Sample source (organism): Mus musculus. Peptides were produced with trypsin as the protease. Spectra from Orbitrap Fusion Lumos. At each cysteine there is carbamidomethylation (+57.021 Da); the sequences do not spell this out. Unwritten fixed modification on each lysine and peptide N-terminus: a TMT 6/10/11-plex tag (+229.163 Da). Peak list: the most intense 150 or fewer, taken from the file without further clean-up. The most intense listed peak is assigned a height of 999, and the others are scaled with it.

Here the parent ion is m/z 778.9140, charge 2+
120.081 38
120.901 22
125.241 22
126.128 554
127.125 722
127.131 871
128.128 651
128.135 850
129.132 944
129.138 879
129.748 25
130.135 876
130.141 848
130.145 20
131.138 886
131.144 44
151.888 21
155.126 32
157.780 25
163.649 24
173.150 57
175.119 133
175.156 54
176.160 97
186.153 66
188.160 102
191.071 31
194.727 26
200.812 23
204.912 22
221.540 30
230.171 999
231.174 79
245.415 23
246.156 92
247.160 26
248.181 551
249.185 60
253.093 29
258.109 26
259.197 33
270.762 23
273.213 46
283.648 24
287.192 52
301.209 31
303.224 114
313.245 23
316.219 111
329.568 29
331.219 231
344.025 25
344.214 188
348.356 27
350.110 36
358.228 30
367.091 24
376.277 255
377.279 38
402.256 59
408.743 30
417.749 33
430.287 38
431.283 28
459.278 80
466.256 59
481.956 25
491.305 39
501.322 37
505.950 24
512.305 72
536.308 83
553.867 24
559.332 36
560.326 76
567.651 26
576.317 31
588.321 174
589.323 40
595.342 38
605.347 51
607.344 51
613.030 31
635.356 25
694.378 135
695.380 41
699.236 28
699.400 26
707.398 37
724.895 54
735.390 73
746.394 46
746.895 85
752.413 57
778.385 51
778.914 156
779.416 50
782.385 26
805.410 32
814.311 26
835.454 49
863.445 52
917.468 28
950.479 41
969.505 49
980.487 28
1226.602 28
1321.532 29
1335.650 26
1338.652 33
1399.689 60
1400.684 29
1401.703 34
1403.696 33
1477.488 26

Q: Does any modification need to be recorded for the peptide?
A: No.

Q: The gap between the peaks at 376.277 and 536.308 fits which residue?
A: That is a gap of 160.031, so it matches cysteine (C) with carbamidomethylation (residue mass 160.031).

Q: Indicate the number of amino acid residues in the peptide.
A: Its length is 9 residues.

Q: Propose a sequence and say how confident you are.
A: TQEFQSACK [0.99]

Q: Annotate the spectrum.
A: tag ion 230.171 | tag reporter 129.132 | tag reporter 131.138 | tag reporter 129.138 | tag reporter 130.135 | tag reporter 127.131 | tag reporter 128.135 | tag reporter 130.141 | tag reporter 127.125 | tag reporter 128.128 | tag reporter 126.128 | y_1+ 376.277 | b_1+ 331.219 | b_3+ 588.321 | prec++ 778.914 | y_4+ 694.378 | a_1+ 303.224 | y_2+ 536.308 | b_2+ 459.278 | tag ion isotope 231.174 | a_3+ 560.326 | b_4+ 735.390 | b_5+ 863.445 | y_3+ 607.344 | prec++ isotope 779.416 | a_5+ 835.454 | y_6+ 969.505 | tag reporter 131.144 | y_4+ isotope 695.380 | b_6+ 950.479 | b_3+ isotope 589.323 | y_1+ isotope 377.279 | F immonium 120.081 | a_4+ 707.398 | y_5-NH3+ 805.410 | a_2+ 431.283 | y_8+ 1226.602 | tag reporter 130.145

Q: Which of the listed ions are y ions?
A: y1, y2, y3, y4, y6 and y8.

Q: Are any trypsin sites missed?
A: Missed sites: 0.

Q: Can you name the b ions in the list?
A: b1, b2, b3, b4, b5 and b6.